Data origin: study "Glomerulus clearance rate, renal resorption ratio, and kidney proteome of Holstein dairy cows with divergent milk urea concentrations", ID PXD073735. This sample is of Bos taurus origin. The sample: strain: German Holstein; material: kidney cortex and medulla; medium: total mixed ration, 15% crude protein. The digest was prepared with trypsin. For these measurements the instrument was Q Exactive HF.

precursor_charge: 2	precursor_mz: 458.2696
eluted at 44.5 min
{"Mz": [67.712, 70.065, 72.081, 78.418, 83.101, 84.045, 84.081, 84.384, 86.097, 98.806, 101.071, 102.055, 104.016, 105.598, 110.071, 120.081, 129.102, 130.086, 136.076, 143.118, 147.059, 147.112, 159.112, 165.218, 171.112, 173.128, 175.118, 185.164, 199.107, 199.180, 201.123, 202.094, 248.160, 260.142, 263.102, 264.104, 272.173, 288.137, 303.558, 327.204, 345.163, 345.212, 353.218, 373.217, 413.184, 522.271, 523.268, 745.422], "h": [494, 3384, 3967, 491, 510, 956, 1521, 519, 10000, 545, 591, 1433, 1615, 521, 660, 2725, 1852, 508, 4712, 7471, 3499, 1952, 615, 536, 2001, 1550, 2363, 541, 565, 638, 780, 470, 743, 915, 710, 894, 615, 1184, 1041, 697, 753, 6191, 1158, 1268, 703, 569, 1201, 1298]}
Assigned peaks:
147.11  y1
248.16  y2
345.21  y3
745.42  y6
373.22  y6²⁺
171.11  b2
345.16  b3
129.10  y1-H2O
130.09  y1-NH3
327.20  y3-H2O
143.12  a2
199.11  internal PT
260.14  internal LC(+71.04)-CO
288.14  internal LC(+71.04)
70.07  immonium P
84.08  immonium K-NH3
86.10  immonium L/I
Shortlist: {"GLC(+71.04)IIPTK": "98%"}
Modified residues: propionamide on C3
Elemental formula: C41H74N10O11S
Precursor mass error: -1.4 ppm
Share of listed intensity explained: 53%
Backbone bonds with an ion: 5 of 7
Taxon: Bos taurus
Neutral mass: 914.525 Da
Order not fixed by the main ion series: G1-L2